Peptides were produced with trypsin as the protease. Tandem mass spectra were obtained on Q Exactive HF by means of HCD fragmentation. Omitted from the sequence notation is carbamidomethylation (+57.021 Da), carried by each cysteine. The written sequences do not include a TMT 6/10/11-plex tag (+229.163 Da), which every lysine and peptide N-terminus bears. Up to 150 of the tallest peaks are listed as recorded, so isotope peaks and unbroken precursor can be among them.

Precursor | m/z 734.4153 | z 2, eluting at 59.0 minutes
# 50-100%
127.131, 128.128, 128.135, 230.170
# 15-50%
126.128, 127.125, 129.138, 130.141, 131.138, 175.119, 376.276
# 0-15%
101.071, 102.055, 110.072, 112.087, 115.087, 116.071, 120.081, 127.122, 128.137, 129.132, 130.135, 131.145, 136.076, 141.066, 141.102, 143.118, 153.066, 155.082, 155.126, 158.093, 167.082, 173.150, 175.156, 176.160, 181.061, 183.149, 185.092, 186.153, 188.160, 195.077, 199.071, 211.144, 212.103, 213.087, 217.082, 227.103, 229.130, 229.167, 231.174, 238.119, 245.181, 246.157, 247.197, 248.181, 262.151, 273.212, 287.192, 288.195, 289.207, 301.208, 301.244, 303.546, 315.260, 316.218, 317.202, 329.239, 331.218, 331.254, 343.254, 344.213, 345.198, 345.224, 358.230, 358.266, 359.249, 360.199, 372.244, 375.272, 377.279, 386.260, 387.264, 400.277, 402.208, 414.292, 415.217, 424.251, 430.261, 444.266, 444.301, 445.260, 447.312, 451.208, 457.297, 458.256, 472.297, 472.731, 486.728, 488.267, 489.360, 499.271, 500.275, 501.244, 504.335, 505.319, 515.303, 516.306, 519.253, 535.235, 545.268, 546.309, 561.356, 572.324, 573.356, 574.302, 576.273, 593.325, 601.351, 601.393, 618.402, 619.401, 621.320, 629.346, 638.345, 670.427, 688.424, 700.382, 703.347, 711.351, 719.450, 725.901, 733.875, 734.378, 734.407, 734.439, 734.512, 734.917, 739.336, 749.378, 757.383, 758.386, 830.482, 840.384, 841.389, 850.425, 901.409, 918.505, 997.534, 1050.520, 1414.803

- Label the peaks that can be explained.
  y1 = 376.276, y2 = 505.319, y3 = 618.402, y4 = 719.450, b1 = 344.213, b2 = 458.256, b3 = 621.320, b4 = 749.378, b5 = 850.425, y1-H2O = 358.266, y1-NH3 = 359.249, y5-NH3 = 830.482, a1 = 316.218, a2 = 430.261, a3 = 593.325, parent-NH3++ = 725.901, immonium Q = 101.071, immonium E = 102.055, immonium Y = 136.076, cleaved tag = 230.170, tag reporter = 126.128, tag reporter = 127.122, tag reporter = 127.125, tag reporter = 127.131, tag reporter = 128.128, tag reporter = 128.135, tag reporter = 128.137, tag reporter = 129.132, tag reporter = 129.138, tag reporter = 130.135, tag reporter = 130.141, tag reporter = 131.138, tag reporter = 131.145, cleaved tag iso1 = 231.174, y1 iso1 = 377.279

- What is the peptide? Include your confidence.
  NNYQTLEK (confidence 99%)

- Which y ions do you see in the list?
  y1, y2, y3 and y4.

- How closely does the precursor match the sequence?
  The error is +1.7 ppm, given a calculated m/z of 734.4140.

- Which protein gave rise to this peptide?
  ADF-H domain-containing protein (EMIHUDRAFT_431653, R1G0A2), residues 164 to 171.

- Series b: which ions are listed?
  b1, b2, b3, b4 and b5.